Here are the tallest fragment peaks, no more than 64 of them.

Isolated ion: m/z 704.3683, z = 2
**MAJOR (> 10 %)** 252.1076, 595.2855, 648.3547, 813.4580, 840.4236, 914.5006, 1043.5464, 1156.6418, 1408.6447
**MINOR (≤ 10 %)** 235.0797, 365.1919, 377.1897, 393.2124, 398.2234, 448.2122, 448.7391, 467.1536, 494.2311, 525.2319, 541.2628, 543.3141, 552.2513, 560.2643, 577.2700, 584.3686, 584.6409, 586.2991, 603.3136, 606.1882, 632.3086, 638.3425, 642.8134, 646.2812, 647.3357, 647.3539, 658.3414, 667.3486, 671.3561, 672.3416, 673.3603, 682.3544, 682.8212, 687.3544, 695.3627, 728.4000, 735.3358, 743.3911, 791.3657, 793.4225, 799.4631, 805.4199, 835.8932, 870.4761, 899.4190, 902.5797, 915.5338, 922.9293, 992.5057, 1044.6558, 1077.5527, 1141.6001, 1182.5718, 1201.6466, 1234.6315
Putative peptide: (cam)-GHLETPIWIER
P(correct): 60%
Alternatives: GH(cam)LETPIWIER, probability 20%
Precursor neutral mass: 1406.722 Da
Peak labels (top candidate): 252.1076 b2, 365.1919 b3, 398.2234 y6-H2O^2, 494.2311 b4, 577.2700 b5-H2O, 586.2991 y4-NH3, 595.2855 b5, 603.3136 y4, 638.3425 y10-H2O^2, 647.3539 y10^2, 695.3627 precursor-H2O^2, 805.4199 b7, 813.4580 y6, 914.5006 y7, 1043.5464 y8, 1156.6418 y9

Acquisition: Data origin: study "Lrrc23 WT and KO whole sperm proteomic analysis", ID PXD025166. The sample material stems from Mus musculus. The study asks how loss of LRRC23, a protein needed to stabilise the sperm axoneme, changes the sperm proteome. Whole sperm from Lrrc23 wild-type and knockout mice were compared by label-free proteomics, one run per genotype. Sample conditions: material: sperm; genotype: wild type; extract: urea lysate, trypsin digest. Peptides were produced with trypsin as the protease. MS/MS acquired on timsTOF Pro.